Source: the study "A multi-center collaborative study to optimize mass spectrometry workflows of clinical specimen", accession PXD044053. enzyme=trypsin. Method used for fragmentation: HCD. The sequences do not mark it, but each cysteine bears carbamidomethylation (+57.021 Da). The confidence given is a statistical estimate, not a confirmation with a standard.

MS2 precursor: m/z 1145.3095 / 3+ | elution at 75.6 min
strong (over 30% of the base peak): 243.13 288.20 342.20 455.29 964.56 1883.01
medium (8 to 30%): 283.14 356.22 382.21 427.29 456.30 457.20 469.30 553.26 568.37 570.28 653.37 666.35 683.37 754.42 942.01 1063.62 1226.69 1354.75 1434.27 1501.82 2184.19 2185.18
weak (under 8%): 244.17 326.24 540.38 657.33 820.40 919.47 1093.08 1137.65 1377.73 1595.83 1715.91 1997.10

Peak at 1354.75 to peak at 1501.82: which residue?
It works out to 147.07, which fits phenylalanine (F) (residue mass 147.07).

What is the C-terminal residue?
Arginine (R)

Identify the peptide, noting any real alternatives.
LEVLILNDNLISTLPANVFQYVPITHLDLR [almost certain]

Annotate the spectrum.
b2 243.13
internal PAN 283.14
y2 288.20
internal VLI 326.24
b3 342.20
internal PANV 382.21
a4 427.29
b4 455.29
internal LNDN 457.20
a5 540.38
b5 568.37
y5 653.37
internal PANVFQ 657.33
y6 754.42
y16++ 942.01
y8 964.56
y9 1063.62
b10 1137.65
y10 1226.69
y11 1354.75
y12 1501.82
y16 1883.01
y19 2184.19
y19 iso1 2185.18

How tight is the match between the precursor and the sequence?
Error in ppm: +1.3 (calculated m/z 1145.3080).

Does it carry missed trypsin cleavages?
No site was missed.